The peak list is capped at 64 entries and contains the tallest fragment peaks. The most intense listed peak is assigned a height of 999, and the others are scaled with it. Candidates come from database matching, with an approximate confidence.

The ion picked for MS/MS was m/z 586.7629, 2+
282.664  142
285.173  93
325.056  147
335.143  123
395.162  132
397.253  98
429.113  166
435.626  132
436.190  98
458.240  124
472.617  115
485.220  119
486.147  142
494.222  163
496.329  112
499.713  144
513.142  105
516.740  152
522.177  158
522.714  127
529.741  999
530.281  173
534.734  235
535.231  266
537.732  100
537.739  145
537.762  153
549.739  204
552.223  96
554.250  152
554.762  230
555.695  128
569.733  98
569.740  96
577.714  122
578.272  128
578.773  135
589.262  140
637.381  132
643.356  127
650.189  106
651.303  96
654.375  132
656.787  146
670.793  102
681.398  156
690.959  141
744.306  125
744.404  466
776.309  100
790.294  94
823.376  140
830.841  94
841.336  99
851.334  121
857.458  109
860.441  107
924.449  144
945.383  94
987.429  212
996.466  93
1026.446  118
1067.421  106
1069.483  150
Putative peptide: NAY(ph)TM(ox)VLHK
Confidence in the match: 99%
Molecular formula: C48H78N13O17PS
Calculated mass: 1171.5097 Da
Share of listed intensity explained: 29%
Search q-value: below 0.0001
Protein match: Cullin-3 (CUL3, Q13618)
Protein positions: 60-68
Peak annotations:
| m/z | ion |
|---|---|
| 397.253 | y3 |
| 429.113 | b3 |
| 485.220 | y7-H2O++ |
| 494.222 | y7++ |
| 496.329 | y4 |
| 513.142 | b4-NH3 |
| 529.741 | y8++ |
| 554.762 | precursor-CH4SO++ |
| 643.356 | y5 |
| 744.404 | y6 |
| 987.429 | y7 |

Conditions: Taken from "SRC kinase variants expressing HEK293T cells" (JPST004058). The analysed material came from Homo sapiens. Enzyme: trypsin.